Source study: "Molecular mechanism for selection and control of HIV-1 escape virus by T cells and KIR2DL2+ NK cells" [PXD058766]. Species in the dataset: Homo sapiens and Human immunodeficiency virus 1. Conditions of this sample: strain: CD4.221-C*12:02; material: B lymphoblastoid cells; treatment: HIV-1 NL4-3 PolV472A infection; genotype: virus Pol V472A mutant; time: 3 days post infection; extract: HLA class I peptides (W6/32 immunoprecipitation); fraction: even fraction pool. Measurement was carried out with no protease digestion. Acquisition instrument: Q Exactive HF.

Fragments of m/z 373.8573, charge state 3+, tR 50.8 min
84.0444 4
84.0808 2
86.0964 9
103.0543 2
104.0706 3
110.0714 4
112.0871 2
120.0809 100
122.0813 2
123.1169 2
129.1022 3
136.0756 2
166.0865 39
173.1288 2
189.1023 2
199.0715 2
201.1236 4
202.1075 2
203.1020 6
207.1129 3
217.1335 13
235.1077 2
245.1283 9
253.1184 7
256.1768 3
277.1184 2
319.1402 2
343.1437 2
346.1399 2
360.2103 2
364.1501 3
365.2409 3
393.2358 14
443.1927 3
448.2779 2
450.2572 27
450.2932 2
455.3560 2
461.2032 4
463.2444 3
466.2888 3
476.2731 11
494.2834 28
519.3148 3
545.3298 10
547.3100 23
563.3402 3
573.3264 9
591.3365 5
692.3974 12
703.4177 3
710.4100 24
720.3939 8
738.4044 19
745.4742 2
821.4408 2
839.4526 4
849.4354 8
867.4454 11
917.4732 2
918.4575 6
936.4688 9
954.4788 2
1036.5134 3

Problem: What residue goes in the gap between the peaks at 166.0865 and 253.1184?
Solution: gap=87.0319; residue=serine (S); residue mass=87.0320

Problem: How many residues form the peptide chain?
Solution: 9 amino acid residues.

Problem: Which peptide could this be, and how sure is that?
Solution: RVHTPFESF
Chance of being right: 99%

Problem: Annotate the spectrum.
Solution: imm E-H2O = 84.0444; imm H = 110.0714; imm R-NH3 = 112.0871; b2-NH3(2+) = 120.0809; y1 = 166.0865; internal PF-CO = 217.1335; y2-H2O = 235.1077; internal PF = 245.1283; y2 = 253.1184; b2 = 256.1768; internal FE = 277.1184; y3-H2O = 364.1501; a3 = 365.2409; b3 = 393.2358; internal PFES = 461.2032; a4 = 466.2888; b4-H2O = 476.2731; b4 = 494.2834; a5 = 563.3402; b5-H2O = 573.3264; b5 = 591.3365; a6 = 710.4100; b6-H2O = 720.3939; b6 = 738.4044; a7 = 839.4526; b7-H2O = 849.4354; b7 = 867.4454; b8-H2O = 936.4688; b8 = 954.4788

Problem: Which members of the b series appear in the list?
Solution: b2, b3, b4, b5, b6, b7 and b8.

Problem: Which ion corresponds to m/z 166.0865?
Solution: Peak at m/z 166.0865, assigned y1: the last residue (F), charge 1+.